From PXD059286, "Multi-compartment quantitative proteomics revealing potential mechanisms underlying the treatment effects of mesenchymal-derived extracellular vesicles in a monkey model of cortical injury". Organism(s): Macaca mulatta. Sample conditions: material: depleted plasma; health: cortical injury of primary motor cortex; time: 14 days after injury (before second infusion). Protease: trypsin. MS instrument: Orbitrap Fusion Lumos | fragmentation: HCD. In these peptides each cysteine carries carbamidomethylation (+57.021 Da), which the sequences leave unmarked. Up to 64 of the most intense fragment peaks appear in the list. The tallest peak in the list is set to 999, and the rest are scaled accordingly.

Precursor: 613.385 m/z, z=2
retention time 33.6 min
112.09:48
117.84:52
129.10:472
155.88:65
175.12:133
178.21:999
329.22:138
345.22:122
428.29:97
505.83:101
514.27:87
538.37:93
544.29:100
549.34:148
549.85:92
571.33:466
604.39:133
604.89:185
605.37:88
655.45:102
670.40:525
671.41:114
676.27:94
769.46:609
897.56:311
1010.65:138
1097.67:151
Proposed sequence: KSLKVVPEGIR
Confidence: high
Explained intensity: 62%
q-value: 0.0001
Observed mass: 1224.755 Da
Residues the ladder does not order: P7-E8, G9-I10
Ions assigned: 112.09: immonium R-NH3, 175.12: y1, 329.22: b3, 345.22: y3, 428.29: int. SLKV, 505.83: y9^2, 538.37: b5-H2O, 549.34: y10^2, 571.33: y5, 604.39: parent-H2O^2, 604.89: parent-H2O^2 isotope, 655.45: b6, 670.40: y6, 769.46: y7, 897.56: y8, 1010.65: y9, 1097.67: y10